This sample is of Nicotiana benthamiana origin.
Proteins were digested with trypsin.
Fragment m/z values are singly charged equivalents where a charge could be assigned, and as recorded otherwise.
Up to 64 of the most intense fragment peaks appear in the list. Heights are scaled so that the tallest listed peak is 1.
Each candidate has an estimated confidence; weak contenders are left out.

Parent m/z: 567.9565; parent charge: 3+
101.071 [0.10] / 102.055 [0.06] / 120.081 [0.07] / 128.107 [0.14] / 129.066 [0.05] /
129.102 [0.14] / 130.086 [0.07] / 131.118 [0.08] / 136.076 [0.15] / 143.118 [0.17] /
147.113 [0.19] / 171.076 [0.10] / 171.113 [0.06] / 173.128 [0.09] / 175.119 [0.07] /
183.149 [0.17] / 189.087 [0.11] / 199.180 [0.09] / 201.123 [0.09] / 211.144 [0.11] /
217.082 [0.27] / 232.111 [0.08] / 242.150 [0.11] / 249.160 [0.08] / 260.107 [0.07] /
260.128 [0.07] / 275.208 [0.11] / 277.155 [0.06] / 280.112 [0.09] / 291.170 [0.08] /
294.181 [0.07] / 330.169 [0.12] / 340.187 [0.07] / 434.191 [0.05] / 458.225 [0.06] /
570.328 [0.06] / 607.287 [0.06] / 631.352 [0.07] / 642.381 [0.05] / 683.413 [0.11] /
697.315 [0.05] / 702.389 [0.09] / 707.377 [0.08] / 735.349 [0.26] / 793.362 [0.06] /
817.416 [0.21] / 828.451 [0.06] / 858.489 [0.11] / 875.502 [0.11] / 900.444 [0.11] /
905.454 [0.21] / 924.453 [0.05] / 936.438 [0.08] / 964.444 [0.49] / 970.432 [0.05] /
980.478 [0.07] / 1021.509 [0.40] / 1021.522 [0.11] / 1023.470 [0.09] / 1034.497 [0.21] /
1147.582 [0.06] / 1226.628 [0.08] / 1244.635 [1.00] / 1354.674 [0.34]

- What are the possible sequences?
  #1 TDLQPLEGISEEDKK, confident

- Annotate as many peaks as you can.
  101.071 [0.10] imm Q / 102.055 [0.06] imm E / 120.081 [0.07] ? / 128.107 [0.14] ? / 129.066 [0.05] ? /
129.102 [0.14] y(1)-H2O / 130.086 [0.07] y(1)-NH3 / 131.118 [0.08] ? / 136.076 [0.15] ? / 143.118 [0.17] ? /
147.113 [0.19] y(1) / 171.076 [0.10] ? / 171.113 [0.06] ? / 173.128 [0.09] ? / 175.119 [0.07] ? /
183.149 [0.17] ? / 189.087 [0.11] a(2) / 199.180 [0.09] ? / 201.123 [0.09] ? / 211.144 [0.11] ? /
217.082 [0.27] b(2) / 232.111 [0.08] ? / 242.150 [0.11] ? / 249.160 [0.08] ? / 260.107 [0.07] ? /
260.128 [0.07] ? / 275.208 [0.11] y(2) / 277.155 [0.06] ? / 280.112 [0.09] ? / 291.170 [0.08] ? /
294.181 [0.07] ? / 330.169 [0.12] b(3) / 340.187 [0.07] internal-PLE / 434.191 [0.05] ? / 458.225 [0.06] b(4) /
570.328 [0.06] ? / 607.287 [0.06] ? / 631.352 [0.07] ? / 642.381 [0.05] ? / 683.413 [0.11] ? /
697.315 [0.05] ? / 702.389 [0.09] ? / 707.377 [0.08] ? / 735.349 [0.26] y(6) / 793.362 [0.06] ? /
817.416 [0.21] ? / 828.451 [0.06] ? / 858.489 [0.11] ? / 875.502 [0.11] ? / 900.444 [0.11] ? /
905.454 [0.21] y(8) / 924.453 [0.05] ? / 936.438 [0.08] ? / 964.444 [0.49] ? / 970.432 [0.05] ? /
980.478 [0.07] ? / 1021.509 [0.40] ? / 1021.522 [0.11] ? / 1023.470 [0.09] ? / 1034.497 [0.21] y(9) /
1147.582 [0.06] y(10) / 1226.628 [0.08] y(11)-H2O / 1244.635 [1.00] y(11) / 1354.674 [0.34] y(12)-H2O

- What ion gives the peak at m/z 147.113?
  Ion y(1) is the peak at m/z 147.113: the last residue (K), charge 1+.